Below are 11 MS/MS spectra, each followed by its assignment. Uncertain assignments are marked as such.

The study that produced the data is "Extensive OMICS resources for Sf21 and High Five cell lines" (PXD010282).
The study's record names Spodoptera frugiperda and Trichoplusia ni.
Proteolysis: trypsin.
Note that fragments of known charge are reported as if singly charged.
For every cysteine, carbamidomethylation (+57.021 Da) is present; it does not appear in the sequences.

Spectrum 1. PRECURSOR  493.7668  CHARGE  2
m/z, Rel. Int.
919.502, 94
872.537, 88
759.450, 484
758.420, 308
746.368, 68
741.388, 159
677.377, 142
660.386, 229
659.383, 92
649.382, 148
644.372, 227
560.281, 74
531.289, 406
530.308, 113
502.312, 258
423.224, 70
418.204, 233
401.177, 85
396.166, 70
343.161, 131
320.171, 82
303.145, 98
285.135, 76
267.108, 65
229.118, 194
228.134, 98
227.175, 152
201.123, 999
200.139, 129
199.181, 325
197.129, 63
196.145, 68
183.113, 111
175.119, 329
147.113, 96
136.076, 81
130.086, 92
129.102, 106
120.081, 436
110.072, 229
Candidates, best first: {"DLNLINER": "55%", "DINLINER": "40%"}
The I/L forms fit the peaks equally well.
Observed mass: 985.519 Da
Ion assignments under the best match:
y1+: 175.119
internal LI-CO: 199.181
internal LN-CO: 200.139
a2+: 201.123
internal LI: 227.175
internal LN: 228.134
b2+: 229.118
b3+: 343.161
y3-NH3+: 401.177
y3+: 418.204
y4+: 531.289
y5+: 644.372
y6-NH3+: 741.388
y6+: 758.420

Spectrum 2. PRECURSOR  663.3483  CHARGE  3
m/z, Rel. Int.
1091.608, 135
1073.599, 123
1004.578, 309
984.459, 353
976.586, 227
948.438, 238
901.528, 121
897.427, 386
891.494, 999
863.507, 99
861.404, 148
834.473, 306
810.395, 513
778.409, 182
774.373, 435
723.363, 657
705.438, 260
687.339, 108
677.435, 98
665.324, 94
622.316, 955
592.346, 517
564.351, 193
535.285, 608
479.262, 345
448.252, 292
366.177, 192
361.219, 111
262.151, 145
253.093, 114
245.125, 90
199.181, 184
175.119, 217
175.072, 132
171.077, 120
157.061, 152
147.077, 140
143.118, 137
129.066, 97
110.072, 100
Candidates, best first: {"LIDHLLEGLSSSTSSSVSR": "99%"}
Modified residues: none
Observed mass: 1987.023 Da
Ion assignments:
H immonium: 110.072
internal SS-CO: 147.077
internal SS-H2O: 157.061
internal SS: 175.072
y1+: 175.119
a2+: 199.181
y2-NH3+: 245.125
internal DH: 253.093
y2+: 262.151
y3+: 361.219
internal IDH: 366.177
y4+: 448.252
b4+: 479.262
y5+: 535.285
a5+: 564.351
b5+: 592.346
y6+: 622.316
y7+: 723.363
y8+: 810.395
b7+: 834.473
b8+: 891.494
y9+: 897.427
a9+: 976.586
y10+: 984.459
b9+: 1004.578
b10-H2O+: 1073.599
b10+: 1091.608

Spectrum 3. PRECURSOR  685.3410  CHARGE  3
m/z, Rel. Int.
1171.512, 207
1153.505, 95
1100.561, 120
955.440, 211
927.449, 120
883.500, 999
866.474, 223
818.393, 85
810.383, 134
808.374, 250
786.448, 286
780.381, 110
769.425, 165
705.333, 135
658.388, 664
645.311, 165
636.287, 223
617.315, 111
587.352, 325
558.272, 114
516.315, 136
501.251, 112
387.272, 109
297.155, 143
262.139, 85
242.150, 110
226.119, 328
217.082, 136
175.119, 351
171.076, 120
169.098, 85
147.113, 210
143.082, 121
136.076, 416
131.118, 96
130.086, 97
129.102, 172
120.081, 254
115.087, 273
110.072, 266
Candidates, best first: {"IQEHHYFSEPQAAEIVR": "99%"}
Modified residues: none
Observed mass: 2053.001 Da
Ion assignments:
H immonium: 110.072
internal AA-CO: 115.087
F immonium: 120.081
Y immonium: 136.076
internal AA: 143.082
y1+: 175.119
internal SE: 217.082
internal PQ: 226.119
b2+: 242.150
internal PQA: 297.155
y3+: 387.272
y4+: 516.315
y5+: 587.352
a5+: 617.315
b5+: 645.311
y6+: 658.388
y7-NH3+: 769.425
a6+: 780.381
y7+: 786.448
b6+: 808.374
y8-NH3+: 866.474
y8+: 883.500
a7+: 927.449
b7+: 955.440
b9-H2O+: 1153.505
b9+: 1171.512

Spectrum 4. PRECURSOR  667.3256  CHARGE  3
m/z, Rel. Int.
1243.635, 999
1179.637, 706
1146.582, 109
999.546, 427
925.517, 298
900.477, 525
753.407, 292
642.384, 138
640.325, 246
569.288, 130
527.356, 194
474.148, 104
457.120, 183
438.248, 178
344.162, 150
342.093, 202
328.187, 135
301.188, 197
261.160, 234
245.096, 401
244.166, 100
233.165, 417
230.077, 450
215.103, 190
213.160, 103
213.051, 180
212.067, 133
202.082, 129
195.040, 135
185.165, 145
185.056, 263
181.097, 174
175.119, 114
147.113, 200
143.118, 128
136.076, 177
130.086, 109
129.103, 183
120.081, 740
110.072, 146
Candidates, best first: {"DNEDVLAPM(ox)VFLAMHGPK": "99%"}
Modified residues: oxidation on M9
Observed mass: 1998.955 Da
Ion assignments:
H immonium: 110.072
F immonium: 120.081
y1-H2O+: 129.103
y1-NH3+: 130.086
y1+: 147.113
internal VL-CO: 185.165
a2+: 202.082
b2-H2O+: 212.067
b2-NH3+: 213.051
internal VL: 213.160
internal DV: 215.103
b2+: 230.077
internal FL-CO: 233.165
y2+: 244.166
internal PM(ox): 245.096
internal FL: 261.160
y3+: 301.188
internal DVL: 328.187
b3-NH3+: 342.093
internal PM(ox)V: 344.162
y4+: 438.248
b4-NH3+: 457.120
b4+: 474.148
y5+: 569.288
y6+: 640.325
y7+: 753.407
y8+: 900.477
y9+: 999.546
y10+: 1146.582
y11-CH4SO+: 1179.637
y11+: 1243.635

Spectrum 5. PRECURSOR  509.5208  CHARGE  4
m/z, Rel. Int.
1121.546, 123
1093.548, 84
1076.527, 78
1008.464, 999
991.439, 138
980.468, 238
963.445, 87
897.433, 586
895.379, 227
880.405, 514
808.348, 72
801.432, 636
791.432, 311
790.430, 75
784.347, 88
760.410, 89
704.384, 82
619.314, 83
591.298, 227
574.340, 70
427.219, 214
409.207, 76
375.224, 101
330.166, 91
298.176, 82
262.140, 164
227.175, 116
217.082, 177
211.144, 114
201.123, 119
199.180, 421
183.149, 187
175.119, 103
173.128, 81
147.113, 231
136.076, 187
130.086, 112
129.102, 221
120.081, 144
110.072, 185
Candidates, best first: {"ISGHHYGQQIIPLSEIDK": "99%"}
Modified residues: none
Observed mass: 2034.054 Da
Ion assignments:
H immonium: 110.072
y1-H2O+: 129.102
y1-NH3+: 130.086
Y immonium: 136.076
y1+: 147.113
a2+: 173.128
internal IP-CO: 183.149
internal II-CO: 199.180
b2+: 201.123
internal IP: 211.144
internal SE: 217.082
internal II: 227.175
y2+: 262.140
internal PLS: 298.176
internal LSE: 330.166
y3+: 375.224
internal PLSE: 427.219
y5+: 591.298
y6+: 704.384
y7+: 801.432
b8+: 880.405
a9+: 980.468
b9-NH3+: 991.439
b9+: 1008.464
a10+: 1093.548
b10+: 1121.546

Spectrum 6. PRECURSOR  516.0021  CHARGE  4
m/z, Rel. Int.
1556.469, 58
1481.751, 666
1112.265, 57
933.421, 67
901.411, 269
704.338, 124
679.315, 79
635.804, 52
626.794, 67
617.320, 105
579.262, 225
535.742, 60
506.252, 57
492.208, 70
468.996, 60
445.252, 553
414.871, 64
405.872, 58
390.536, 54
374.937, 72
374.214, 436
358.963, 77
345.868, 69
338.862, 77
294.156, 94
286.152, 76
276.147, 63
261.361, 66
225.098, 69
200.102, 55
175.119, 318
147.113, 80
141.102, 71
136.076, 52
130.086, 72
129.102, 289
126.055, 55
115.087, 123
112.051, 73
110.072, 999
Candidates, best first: {"GVHSNTEAHHSISSTAAAQR": "90%"}
Modified residues: none
Observed mass: 2059.979 Da
Ion assignments:
H immonium: 110.072
a2+: 129.102
y1+: 175.119
internal AQ: 200.102
internal HS: 225.098
b3-H2O+: 276.147
y2-NH3+: 286.152
b3+: 294.156
y3+: 374.214
y4+: 445.252
b10++: 535.742
b11++: 579.262
b12-H2O++: 626.794
b12++: 635.804
b13++: 679.315
b9+: 933.421

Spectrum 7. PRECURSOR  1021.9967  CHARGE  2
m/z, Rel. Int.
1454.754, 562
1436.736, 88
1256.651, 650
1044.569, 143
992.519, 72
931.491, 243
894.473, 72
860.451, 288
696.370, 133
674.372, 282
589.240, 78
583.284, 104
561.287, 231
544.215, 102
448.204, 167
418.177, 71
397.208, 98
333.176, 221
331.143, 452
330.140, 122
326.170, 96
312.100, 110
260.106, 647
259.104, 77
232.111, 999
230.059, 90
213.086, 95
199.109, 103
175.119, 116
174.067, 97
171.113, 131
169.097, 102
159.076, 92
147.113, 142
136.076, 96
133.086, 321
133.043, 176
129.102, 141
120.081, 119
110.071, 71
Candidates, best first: {"CVASGNPTPDIAWLLDGEK": "99%"}
Modified residues: only the fixed ones
Observed mass: 2041.979 Da
Ion assignments:
y1-H2O+: 129.102
a1+: 133.043
y1+: 147.113
internal AS: 159.076
internal VA: 171.113
internal PT: 199.109
internal PD: 213.086
a2+: 232.111
internal SGN: 259.104
b2+: 260.106
internal PDI: 326.170
internal ASGN: 330.140
b3+: 331.143
y3+: 333.176
internal PDIA: 397.208
b4+: 418.177
y4+: 448.204
y5+: 561.287
internal PDIAW: 583.284
b6+: 589.240
y6+: 674.372
internal PDIAWL: 696.370
y7+: 860.451
y8+: 931.491
y9+: 1044.569
y11+: 1256.651
y13-H2O+: 1436.736
y13+: 1454.754

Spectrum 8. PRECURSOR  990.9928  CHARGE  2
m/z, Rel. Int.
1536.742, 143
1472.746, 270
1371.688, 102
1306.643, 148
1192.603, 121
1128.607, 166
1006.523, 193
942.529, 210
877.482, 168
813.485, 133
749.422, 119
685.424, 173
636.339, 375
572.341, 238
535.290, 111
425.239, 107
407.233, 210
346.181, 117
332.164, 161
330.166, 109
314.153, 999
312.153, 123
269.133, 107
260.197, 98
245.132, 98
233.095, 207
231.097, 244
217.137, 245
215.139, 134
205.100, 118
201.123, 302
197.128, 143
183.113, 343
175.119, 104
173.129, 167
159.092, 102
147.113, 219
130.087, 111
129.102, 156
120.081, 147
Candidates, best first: {"VTMITENWEQLTQM(ox)LK": "99%"}
Modified residues: oxidation on M14
Observed mass: 1979.971 Da
Ion assignments:
y1-H2O+: 129.102
y1-NH3+: 130.087
y1+: 147.113
W immonium: 159.092
a2+: 173.129
b2-H2O+: 183.113
internal IT-H2O: 197.128
b2+: 201.123
internal TM-CO: 205.100
internal IT: 215.139
internal MI-CO: 217.137
internal TE: 231.097
internal TM: 233.095
internal MI: 245.132
y2+: 260.197
b3-H2O+: 314.153
b3+: 332.164
internal TMI: 346.181
y3+: 407.233
y4+: 535.290
y5-CH4SO+: 572.341
y5+: 636.339
y6-CH4SO+: 685.424
y6+: 749.422
y7-CH4SO+: 813.485
y7+: 877.482
y8-CH4SO+: 942.529
y8+: 1006.523
y9-CH4SO+: 1128.607
y9+: 1192.603
y10+: 1306.643
y11-CH4SO+: 1371.688
y12-CH4SO+: 1472.746
y12+: 1536.742

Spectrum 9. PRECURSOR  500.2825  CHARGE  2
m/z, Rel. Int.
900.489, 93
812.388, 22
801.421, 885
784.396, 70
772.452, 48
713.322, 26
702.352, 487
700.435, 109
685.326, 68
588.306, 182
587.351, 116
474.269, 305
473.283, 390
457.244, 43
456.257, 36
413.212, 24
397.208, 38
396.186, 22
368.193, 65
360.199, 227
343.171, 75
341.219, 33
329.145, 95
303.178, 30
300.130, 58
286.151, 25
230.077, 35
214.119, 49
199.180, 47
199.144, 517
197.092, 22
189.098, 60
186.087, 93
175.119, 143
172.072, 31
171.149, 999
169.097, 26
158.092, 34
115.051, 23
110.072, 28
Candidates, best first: {"VVVNDLGGAR": "99%"}
Modified residues: none
Observed mass: 998.550 Da
Ion assignments:
internal GG: 115.051
y1-NH3+: 158.092
a2+: 171.149
y1+: 175.119
internal GGA: 186.087
b2+: 199.144
internal VN: 214.119
internal ND: 230.077
y3-NH3+: 286.151
y3+: 303.178
internal VND: 329.145
y4-NH3+: 343.171
y4+: 360.199
y5-NH3+: 456.257
y5+: 473.283
y6+: 588.306
y7-NH3+: 685.326
y7+: 702.352
y8-NH3+: 784.396
y8+: 801.421
y9+: 900.489

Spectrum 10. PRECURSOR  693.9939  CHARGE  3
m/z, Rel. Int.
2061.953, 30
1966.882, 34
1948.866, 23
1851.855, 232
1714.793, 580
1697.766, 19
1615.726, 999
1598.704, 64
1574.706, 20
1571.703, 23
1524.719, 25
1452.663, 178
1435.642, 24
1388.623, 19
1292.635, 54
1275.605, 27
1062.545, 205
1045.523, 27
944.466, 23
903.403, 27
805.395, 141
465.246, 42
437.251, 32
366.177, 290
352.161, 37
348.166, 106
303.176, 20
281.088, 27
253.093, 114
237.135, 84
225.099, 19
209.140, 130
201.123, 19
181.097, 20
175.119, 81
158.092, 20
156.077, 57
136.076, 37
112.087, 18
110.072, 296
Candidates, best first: {"LDHVYCTETRPYNQGAR": "99%"}
Modified residues: only the fixed ones
Observed mass: 2078.960 Da
Ion assignments:
H immonium: 110.072
R-NH3 immonium: 112.087
Y immonium: 136.076
y1-NH3+: 158.092
y1+: 175.119
a2+: 201.123
internal HV-CO: 209.140
internal DH-CO: 225.099
internal HV: 237.135
internal DH: 253.093
y3+: 303.176
b3-H2O+: 348.166
internal DHV: 352.161
b3+: 366.177
a4+: 437.251
b4+: 465.246
y7+: 805.395
y8-NH3+: 944.466
y9-NH3+: 1045.523
y9+: 1062.545
y11-NH3+: 1275.605
y11+: 1292.635
y12-NH3+: 1435.642
y12+: 1452.663
y13-NH3+: 1598.704
y13+: 1615.726
y14-NH3+: 1697.766
y14+: 1714.793
y15+: 1851.855
y16-H2O+: 1948.866
y16+: 1966.882

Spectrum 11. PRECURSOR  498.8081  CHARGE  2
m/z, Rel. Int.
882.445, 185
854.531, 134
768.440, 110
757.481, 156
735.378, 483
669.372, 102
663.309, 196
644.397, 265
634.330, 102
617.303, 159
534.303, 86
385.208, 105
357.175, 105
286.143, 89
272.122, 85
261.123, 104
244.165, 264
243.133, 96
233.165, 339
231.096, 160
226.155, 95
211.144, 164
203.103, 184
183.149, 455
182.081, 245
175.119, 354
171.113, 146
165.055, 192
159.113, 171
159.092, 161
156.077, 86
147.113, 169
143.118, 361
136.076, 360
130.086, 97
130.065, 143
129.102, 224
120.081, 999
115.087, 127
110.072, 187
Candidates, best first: {"AAPLAAELLK": "90%"}
Modified residues: none
Observed mass: 995.602 Da
Ion assignments:
a2+: 115.087
y1-H2O+: 129.102
y1-NH3+: 130.086
y1+: 147.113
y6+: 644.397
y7+: 757.481
y8+: 854.531